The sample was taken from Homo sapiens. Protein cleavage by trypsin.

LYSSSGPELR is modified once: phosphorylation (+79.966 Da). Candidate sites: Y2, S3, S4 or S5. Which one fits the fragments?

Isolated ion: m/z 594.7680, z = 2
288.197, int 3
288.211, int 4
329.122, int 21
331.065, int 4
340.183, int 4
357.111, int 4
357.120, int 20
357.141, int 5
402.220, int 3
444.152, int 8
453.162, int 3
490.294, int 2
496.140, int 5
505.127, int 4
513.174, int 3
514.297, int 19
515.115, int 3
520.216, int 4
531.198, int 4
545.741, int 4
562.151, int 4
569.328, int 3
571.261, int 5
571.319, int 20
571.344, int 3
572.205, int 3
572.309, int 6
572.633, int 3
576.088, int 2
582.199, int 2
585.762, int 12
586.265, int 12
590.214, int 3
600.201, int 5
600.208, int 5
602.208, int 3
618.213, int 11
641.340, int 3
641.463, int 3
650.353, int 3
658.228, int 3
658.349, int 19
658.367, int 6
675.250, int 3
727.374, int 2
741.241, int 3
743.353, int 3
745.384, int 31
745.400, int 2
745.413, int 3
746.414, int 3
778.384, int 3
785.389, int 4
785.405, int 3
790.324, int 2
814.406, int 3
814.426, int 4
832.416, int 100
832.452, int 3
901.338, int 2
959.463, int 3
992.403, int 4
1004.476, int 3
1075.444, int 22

Compatible with b2 at 357.120 and y8 at 832.416: Y2. Not compatible: S3. With the modification on Y2 there is a fit to b2 at 357.120, y7 at 745.384 and y8 at 832.416; with it on S4 there is not. A fit to b2 at 357.120, y7 at 745.384 and y8 at 832.416 is obtained with Y2 and not with S5. Modified at Y2: LY[Phospho]SSSGPELR.

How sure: 99%
Ions assigned: 329.122 (a2) | 340.183 (internal PEL) | 357.120 (b2) | 444.152 (b3) | 513.174 (b4-H2O) | 514.297 (y4) | 571.319 (y5) | 585.762 (precursor-H2O++) | 586.265 (precursor-H2O++ 13C) | 600.208 (b5-H2O) | 618.213 (b5) | 658.349 (y6) | 727.374 (y7-H2O) | 745.384 (y7) | 814.406 (y8-H2O) | 832.416 (y8) | 901.338 (b8) | 1075.444 (y9)